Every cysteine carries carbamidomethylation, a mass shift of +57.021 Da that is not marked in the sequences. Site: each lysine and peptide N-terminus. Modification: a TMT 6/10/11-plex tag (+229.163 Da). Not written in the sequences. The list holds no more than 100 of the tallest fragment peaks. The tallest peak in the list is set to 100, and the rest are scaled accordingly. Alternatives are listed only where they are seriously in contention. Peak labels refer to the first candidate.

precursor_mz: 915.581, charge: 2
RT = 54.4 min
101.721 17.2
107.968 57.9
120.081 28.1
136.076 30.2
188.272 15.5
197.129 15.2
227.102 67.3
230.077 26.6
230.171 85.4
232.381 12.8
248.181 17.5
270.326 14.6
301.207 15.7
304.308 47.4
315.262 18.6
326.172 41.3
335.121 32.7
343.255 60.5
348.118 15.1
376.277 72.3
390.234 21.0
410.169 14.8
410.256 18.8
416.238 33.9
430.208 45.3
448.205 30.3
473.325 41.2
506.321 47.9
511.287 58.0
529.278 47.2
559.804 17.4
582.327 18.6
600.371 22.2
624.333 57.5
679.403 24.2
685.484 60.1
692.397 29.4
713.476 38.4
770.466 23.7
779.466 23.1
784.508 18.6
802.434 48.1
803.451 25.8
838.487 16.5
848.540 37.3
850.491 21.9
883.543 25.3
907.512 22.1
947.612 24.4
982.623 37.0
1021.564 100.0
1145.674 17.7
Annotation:
m/z 376.277: y1
m/z 685.484: y4
m/z 848.540: y5
m/z 947.612: y6
m/z 301.207: b1
m/z 416.238: b2
m/z 770.466: b6
m/z 883.543: b7
m/z 982.623: b8
m/z 1145.674: b9
m/z 136.076: immonium Y
m/z 230.171: whole tag
Best hit: ADLAVAIVYPLVK
Confidence: confident, 99%
Modifications: only the fixed ones
Theoretical neutral mass: 1829.1432 Da
Explained intensity: 26%
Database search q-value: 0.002
Protein match: Tuftelin-interacting protein 11 (Tfip11, Q5U2Y6)
Position in protein: 421-433
Organism: Rattus norvegicus
Residues the ladder does not order: L3-A6, P10-V12

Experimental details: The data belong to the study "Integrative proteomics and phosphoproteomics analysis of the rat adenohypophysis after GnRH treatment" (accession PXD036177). The sample under study is from Rattus norvegicus. Sample details: material: adenohypophysis; multiplexed conditions: negative control and GnRH (gonadorelin) treated. Enzyme used for proteolysis: trypsin. Precursors were fragmented using HCD; instrument: Q Exactive HF.